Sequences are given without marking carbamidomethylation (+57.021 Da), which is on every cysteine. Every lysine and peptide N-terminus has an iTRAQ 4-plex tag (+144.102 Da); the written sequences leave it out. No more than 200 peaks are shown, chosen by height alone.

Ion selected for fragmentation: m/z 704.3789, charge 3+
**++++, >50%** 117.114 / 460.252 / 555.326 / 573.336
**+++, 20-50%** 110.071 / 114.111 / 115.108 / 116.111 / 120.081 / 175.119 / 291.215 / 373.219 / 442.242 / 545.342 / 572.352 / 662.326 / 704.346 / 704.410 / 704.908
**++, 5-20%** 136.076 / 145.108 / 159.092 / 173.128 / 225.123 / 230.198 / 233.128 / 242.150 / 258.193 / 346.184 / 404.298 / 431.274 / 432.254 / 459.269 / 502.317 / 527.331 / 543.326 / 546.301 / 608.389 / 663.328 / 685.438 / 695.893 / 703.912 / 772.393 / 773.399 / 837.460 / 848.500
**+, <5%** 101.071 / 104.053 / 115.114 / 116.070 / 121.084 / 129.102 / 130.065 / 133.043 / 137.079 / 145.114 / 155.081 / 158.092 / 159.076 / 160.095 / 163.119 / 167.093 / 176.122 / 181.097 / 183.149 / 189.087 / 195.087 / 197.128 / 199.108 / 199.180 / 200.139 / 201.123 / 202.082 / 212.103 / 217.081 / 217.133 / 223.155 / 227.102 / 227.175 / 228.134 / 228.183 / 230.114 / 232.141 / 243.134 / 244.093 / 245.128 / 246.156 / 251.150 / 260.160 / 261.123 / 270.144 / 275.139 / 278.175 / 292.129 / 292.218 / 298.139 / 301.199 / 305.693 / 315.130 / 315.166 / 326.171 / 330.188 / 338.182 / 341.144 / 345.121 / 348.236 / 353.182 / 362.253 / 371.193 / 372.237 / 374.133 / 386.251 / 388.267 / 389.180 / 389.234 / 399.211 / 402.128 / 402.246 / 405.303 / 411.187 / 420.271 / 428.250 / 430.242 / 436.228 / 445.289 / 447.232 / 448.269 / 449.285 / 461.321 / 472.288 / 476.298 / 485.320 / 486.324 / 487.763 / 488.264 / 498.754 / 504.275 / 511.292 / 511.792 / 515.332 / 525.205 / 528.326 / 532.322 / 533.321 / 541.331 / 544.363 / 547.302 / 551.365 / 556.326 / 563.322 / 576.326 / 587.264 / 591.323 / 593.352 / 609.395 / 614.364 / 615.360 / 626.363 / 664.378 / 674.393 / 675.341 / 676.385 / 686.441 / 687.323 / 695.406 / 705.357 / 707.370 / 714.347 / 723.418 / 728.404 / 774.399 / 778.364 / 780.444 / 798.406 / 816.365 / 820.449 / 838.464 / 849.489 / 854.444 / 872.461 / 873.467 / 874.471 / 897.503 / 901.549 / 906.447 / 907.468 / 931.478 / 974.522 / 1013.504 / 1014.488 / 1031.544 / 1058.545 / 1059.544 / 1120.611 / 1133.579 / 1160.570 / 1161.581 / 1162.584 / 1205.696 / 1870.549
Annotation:
  291.215 y1
  404.298 y2
  551.365 y3
  608.389 y4
  723.418 y5
  780.444 y6
  837.460 y7
  974.522 y8
  487.763 y8++
  1031.544 y9
  232.141 b1
  346.184 b2
  459.269 b3
  572.352 b4
  685.438 b5
  848.500 b6
  442.242 b3-NH3
  555.326 b4-NH3
  431.274 a3
  159.076 int(TG)
  167.093 int(GH-CO)
  195.087 int(GH)
  199.180 int(IL-CO)
  200.139 int(NI-CO)
  227.175 int(IL)
  228.134 int(NI)
  104.053 imm M
  110.071 imm H
  120.081 imm F
  136.076 imm Y
  145.108 whole tag
  114.111 reporter ion
  115.108 reporter ion
  115.114 reporter ion
  116.111 reporter ion
  117.114 reporter ion
  121.084 imm F M+1
  137.079 imm Y M+1
  292.218 y1 M+1
  405.303 y2 M+1
  488.264 y8++ M+1
  556.326 b4-NH3 M+1
  609.395 y4 M+1
  686.441 b5 M+1
  838.464 y7 M+1
Call: SNILIYMTGHGGN[+0.9840]GFLK
Reliability: secure
Mods: deamidation on N13
Calculated monoisotopic mass: 2110.1125 Da
Mass error: +1.1 ppm
Share of listed intensity explained: 46%
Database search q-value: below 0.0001
Source protein: GPI-anchor transamidase (Pigk, Q9CXY9)
Protein positions: 155-171
Taxon: Mus musculus
Observed mass: 2110.115 Da

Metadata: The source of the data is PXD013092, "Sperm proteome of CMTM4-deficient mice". The analysed material came from Mus musculus. The sample: material: sperm; itraq mix: Cmtm4 knockout and wild type. Proteins were proteolysed with trypsin. The data come from Q Exactive.